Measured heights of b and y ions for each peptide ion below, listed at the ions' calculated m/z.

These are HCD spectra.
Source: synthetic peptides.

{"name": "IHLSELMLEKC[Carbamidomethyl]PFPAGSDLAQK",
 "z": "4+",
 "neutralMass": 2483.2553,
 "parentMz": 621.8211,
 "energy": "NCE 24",
 "productMz": [147.1128,251.1503,275.1714,290.6581,331.1794,346.2085,347.2001,359.6901,364.2343,412.7204,443.7351,451.2664,452.2334,459.2926,469.2624,484.5844,533.6072,533.7837,554.2836,565.7957,565.9581,574.3195,580.3090,589.6371,597.8312,597.9638,645.8110,661.3515,677.8465,693.3930,709.8585,718.3730,726.3729,774.3798,789.4101,799.9071,824.4335,830.9218,883.9520,886.4629,896.4420,937.5176,1066.5602,1130.5841,1194.6552,1354.6858],
 "abundance": [27,98,21,4,10,32,28,10,47,65,999,14,45,49,52,28,14,18,13,9,30,45,103,10,28,10,17,56,948,287,35,406,127,72,265,430,212,94,14,806,16,43,38,12,20,8],
 "annotation": ["y(1)+","b(2)+","y(2)+","b(5)++","y(6)++","y(3)+","b(6)++","y(7)++","b(3)+","b(7)++","y(9)++","b(4)+","b(11)+++","y(4)+","b(8)++","b(12)+++","b(13)+++","b(9)++","y(15)+++","y(11)++","b(14)+++","y(5)+","b(5)+","b(15)+++","b(10)++","y(16)+++","y(12)++","y(6)+","b(11)++","b(6)+","y(13)++","y(7)+","b(12)++","y(14)++","y(8)+","b(13)++","b(7)+","y(15)++","b(15)++","y(9)+","y(16)++","b(8)+","b(9)+","y(11)+","b(10)+","b(11)+"]}

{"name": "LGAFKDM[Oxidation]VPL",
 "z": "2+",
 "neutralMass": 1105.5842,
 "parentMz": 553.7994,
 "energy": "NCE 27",
 "productMz": [132.1019,171.1128,229.1547,242.1499,328.2231,389.2183,390.1915,439.7257,488.2520,517.3133,632.3402,779.3756,865.4488,878.4440,936.4859,993.5074],
 "abundance": [44,58,999,36,18,16,15,18,22,21,20,96,22,578,28,50],
 "annotation": ["y(1)+","b(2)+","y(2)+","b(3)+","y(3)+","b(4)+","b(7)++","b(8)++","b(9)++","b(5)+","b(6)+","b(7)+","y(7)+","b(8)+","y(8)+","y(9)+"]}

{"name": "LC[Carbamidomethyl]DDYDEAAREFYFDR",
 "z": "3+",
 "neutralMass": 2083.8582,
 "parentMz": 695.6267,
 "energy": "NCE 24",
 "productMz": [175.1190,274.1220,290.1459,389.1489,437.2143,504.1759,516.7485,552.2671,587.7856,600.2776,605.2457,652.3069,667.2392,669.7670,709.8204,747.3461,782.2662,791.3521,848.8655,876.3887,898.3671,906.3790,986.3943],
 "abundance": [33,204,2,26,4,21,7,9,35,11,3,65,4,4,78,7,6,128,170,5,14,999,423],
 "annotation": ["y(1)+","b(2)+","y(2)+","b(3)+","y(3)+","b(4)+","y(7)++","y(8)++","y(9)++","y(4)+","b(10)++","y(10)++","b(5)+","b(11)++","y(11)++","y(5)+","b(6)+","y(12)++","y(13)++","y(6)+","b(14)++","y(14)++","y(15)++"]}

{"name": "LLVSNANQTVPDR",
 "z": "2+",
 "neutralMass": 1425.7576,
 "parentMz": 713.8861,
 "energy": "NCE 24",
 "productMz": [175.1190,227.1754,290.1459,326.2438,387.1987,413.2758,450.7303,486.2671,507.7518,527.3188,551.2678,587.3148,598.3559,600.8020,657.3441,712.3988,715.3734,829.4163,840.4574,900.4534,941.5051,1014.4963,1040.5735,1101.5283,1137.6262,1200.5967,1252.6532,1313.6808],
 "abundance": [44,379,14,89,999,30,1,100,9,15,27,107,36,126,19,12,50,137,22,88,31,86,74,252,1,123,1,4],
 "annotation": ["y(1)+","b(2)+","y(2)+","b(3)+","y(3)+","b(4)+","y(8)++","y(4)+","y(9)++","b(5)+","y(10)++","y(5)+","b(6)+","y(11)++","y(12)++","b(7)+","y(6)+","y(7)+","b(8)+","y(8)+","b(9)+","y(9)+","b(10)+","y(10)+","b(11)+","y(11)+","b(12)+","y(12)+"]}